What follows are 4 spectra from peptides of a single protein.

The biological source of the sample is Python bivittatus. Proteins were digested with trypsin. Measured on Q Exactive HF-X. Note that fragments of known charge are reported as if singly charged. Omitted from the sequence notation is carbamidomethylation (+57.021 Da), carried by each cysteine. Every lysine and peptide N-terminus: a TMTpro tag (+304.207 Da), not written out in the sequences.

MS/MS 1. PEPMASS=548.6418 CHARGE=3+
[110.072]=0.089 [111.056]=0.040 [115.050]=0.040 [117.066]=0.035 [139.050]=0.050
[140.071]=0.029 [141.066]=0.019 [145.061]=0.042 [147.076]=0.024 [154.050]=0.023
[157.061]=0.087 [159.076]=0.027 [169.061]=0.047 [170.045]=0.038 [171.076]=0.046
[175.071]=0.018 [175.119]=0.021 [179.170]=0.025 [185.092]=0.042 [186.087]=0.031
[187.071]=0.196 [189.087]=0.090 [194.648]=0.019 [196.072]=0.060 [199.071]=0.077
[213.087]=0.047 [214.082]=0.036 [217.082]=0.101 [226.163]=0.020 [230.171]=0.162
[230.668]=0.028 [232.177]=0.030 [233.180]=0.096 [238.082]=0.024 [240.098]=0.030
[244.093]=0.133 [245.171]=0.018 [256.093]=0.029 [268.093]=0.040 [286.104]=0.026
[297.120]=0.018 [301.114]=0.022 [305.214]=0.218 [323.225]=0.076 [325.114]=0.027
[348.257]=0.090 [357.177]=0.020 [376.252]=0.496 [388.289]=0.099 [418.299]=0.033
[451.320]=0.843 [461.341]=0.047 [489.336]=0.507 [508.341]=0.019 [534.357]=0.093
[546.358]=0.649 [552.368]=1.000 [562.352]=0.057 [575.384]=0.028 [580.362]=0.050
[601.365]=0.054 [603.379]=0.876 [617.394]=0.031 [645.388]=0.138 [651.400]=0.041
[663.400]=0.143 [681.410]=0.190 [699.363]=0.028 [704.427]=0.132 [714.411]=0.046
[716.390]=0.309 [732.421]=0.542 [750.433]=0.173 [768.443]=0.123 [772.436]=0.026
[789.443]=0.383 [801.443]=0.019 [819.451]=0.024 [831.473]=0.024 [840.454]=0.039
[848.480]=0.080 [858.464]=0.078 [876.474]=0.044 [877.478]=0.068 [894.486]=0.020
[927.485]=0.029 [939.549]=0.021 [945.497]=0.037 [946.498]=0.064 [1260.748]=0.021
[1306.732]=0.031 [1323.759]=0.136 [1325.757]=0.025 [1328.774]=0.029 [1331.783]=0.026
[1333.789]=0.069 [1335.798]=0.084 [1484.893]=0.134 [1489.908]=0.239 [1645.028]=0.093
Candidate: ALGGEGSSETK
How sure: very strong, 99%
What each peak is: internal GG at 115.050, internal GS-CO at 117.066, internal GS at 145.061, internal SS-CO at 147.076, internal SS-H2O at 157.061, internal GE-CO at 159.076, internal GE-H2O at 169.061, internal SS at 175.071, internal GE at 187.071, internal SE-CO at 189.087, internal SE-H2O at 199.071, internal SE at 217.082, y1 2+ at 226.163, internal GGE at 244.093, internal GGEG at 301.114, whole tag at 305.214, a1 at 348.257, internal LGGE at 357.177, b1 at 376.252, y1 at 451.320, a2 at 461.341, b2 at 489.336, y2-H2O at 534.357, b3 at 546.358, y2 at 552.368, a4 at 575.384, b4 at 603.379, y3-H2O at 663.400, y3 at 681.410, a5 at 704.427, b5-H2O at 714.411, b5 at 732.421, y4-H2O at 750.433, y4 at 768.443, b6 at 789.443, a7 at 848.480, b7-H2O at 858.464, b7 at 876.474, y6-H2O at 894.486, b8-H2O at 945.497

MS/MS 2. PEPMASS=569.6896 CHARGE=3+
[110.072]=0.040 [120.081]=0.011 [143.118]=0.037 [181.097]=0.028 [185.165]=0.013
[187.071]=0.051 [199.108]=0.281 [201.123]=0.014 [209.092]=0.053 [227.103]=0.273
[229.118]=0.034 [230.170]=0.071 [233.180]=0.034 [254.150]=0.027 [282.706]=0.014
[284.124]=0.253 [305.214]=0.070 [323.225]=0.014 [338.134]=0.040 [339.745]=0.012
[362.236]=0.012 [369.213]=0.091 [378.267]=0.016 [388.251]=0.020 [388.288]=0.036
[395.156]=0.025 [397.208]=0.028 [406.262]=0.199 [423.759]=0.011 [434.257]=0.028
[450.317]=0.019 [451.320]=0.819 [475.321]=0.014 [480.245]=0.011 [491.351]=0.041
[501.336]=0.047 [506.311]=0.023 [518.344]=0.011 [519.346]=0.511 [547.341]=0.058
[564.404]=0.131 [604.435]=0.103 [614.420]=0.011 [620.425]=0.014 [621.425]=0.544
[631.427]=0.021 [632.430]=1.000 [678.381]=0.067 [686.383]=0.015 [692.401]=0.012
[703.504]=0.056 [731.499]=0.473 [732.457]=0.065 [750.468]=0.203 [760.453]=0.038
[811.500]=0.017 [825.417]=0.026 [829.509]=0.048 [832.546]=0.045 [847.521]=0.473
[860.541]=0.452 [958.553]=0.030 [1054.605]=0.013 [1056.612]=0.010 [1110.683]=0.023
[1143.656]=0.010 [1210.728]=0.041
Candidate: TLLVEPEGIK
How sure: very strong, 99%
What each peak is: internal EG at 187.071, internal EP-CO at 199.108, internal VE-CO at 201.123, internal EP-H2O at 209.092, internal EP at 227.103, internal VE at 229.118, y2 2+ at 282.706, internal PEG at 284.124, whole tag at 305.214, a1 at 378.267, internal PEGI at 397.208, b1 at 406.262, y1 at 451.320, a2 at 491.351, b2-H2O at 501.336, b2 at 519.346, y2 at 564.404, a3 at 604.435, b3-H2O at 614.420, y3 at 621.425, b3 at 632.430, a4 at 703.504, b4 at 731.499, y4-H2O at 732.457, y4 at 750.468, y5-H2O at 829.509, a5 at 832.546, y5 at 847.521, b5 at 860.541, y6-H2O at 958.553, b8 at 1143.656

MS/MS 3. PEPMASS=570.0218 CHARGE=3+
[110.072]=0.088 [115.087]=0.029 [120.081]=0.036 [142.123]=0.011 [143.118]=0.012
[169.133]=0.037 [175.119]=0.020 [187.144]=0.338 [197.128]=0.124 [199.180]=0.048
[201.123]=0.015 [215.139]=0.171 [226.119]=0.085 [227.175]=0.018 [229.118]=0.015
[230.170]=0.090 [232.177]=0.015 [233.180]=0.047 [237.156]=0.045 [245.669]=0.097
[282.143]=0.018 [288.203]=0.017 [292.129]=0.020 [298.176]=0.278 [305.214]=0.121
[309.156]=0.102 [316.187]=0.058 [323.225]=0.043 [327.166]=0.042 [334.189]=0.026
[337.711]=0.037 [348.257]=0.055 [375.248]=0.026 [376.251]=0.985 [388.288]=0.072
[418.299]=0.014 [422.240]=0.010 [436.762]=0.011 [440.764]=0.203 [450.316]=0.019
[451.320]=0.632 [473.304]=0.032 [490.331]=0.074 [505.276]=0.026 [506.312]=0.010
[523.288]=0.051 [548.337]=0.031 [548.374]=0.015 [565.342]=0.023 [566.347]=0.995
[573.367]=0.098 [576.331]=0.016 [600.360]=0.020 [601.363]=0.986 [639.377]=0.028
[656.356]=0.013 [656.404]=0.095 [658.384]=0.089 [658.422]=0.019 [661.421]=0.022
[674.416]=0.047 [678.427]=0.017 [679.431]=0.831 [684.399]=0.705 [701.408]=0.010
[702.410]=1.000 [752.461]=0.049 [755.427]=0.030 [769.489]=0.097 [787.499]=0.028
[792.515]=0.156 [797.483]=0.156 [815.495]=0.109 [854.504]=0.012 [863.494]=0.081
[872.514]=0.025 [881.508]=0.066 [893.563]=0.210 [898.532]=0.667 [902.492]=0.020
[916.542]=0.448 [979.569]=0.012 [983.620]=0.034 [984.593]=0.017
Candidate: APQTITILDK
How sure: very strong, 99%
What each peak is: internal TI-CO at 187.144, internal TI-H2O at 197.128, internal IL-CO at 199.180, internal LD-CO at 201.123, internal TI at 215.139, internal PQ at 226.119, internal IL at 227.175, internal LD at 229.118, internal TIT-H2O at 298.176, whole tag at 305.214, internal PQT-H2O at 309.156, internal TIT at 316.187, internal PQT at 327.166, a1 at 348.257, b1 at 376.251, y1 at 451.320, b2 at 473.304, y2-H2O at 548.337, y2 at 566.347, a3 at 573.367, b3 at 601.363, y3-H2O at 661.421, a4 at 674.416, y3 at 679.431, b4-H2O at 684.399, b4 at 702.410, a5 at 787.499, y4 at 792.515, b5-H2O at 797.483, b5 at 815.495, y5 at 893.563, b6-H2O at 898.532, b6 at 916.542

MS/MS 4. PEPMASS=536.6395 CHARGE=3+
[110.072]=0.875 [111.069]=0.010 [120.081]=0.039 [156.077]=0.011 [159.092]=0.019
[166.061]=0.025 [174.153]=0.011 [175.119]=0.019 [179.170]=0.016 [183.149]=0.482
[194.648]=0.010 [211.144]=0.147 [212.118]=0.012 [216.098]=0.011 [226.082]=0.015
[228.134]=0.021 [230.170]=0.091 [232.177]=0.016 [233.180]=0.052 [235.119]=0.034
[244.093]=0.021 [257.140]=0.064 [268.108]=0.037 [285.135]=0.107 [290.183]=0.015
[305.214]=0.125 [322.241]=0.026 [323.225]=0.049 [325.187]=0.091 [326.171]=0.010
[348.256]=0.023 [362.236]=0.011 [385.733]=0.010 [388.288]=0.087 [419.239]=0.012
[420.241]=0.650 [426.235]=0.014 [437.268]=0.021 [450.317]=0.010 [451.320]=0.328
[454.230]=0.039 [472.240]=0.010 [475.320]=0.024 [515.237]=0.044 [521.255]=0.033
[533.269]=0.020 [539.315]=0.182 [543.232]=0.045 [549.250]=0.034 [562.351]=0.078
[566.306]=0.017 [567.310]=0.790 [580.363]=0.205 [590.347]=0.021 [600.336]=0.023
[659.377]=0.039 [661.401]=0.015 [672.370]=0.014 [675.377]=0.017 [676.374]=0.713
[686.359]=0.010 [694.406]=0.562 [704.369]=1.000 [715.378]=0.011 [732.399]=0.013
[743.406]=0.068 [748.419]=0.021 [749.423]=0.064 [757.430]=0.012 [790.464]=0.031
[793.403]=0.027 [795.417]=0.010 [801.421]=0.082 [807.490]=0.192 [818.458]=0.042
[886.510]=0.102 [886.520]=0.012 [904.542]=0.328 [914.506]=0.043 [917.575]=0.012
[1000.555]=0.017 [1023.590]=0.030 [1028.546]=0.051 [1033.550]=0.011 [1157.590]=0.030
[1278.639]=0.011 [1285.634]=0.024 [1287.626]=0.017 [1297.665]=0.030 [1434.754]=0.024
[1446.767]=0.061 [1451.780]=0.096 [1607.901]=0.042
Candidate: DFHPLNEK
How sure: very strong, 99%
What each peak is: imm. H at 110.072, imm. F at 120.081, internal PL-CO at 183.149, internal PL at 211.144, internal NE-CO at 216.098, internal NE-H2O at 226.082, internal LN at 228.134, internal HP at 235.119, internal NE at 244.093, internal FH-CO at 257.140, internal FH at 285.135, whole tag at 305.214, internal PLN at 325.187, b1 at 420.241, y1 at 451.320, internal PLNE at 454.230, a2 at 539.315, y2-H2O at 562.351, b2 at 567.310, y2 at 580.363, a3 at 676.374, b3-H2O at 686.359, y3 at 694.406, b3 at 704.369, y4-NH3 at 790.464, b4 at 801.421, y4 at 807.490, a5 at 886.510, y5 at 904.542, b5 at 914.506, a6 at 1000.555, y6-H2O at 1023.590, b6 at 1028.546, b7 at 1157.590, precursor at 1607.901

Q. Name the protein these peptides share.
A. Alpha-2-macroglobulin (LOC103057914, A0A9F5J5F3).

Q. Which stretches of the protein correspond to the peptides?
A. DFHPLNEK (145-152), APQTITILDK (226-235), ALGGEGSSETK (734-744), TLLVEPEGIK (895-904).

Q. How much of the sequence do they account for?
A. 3% (39 of 1463 residues).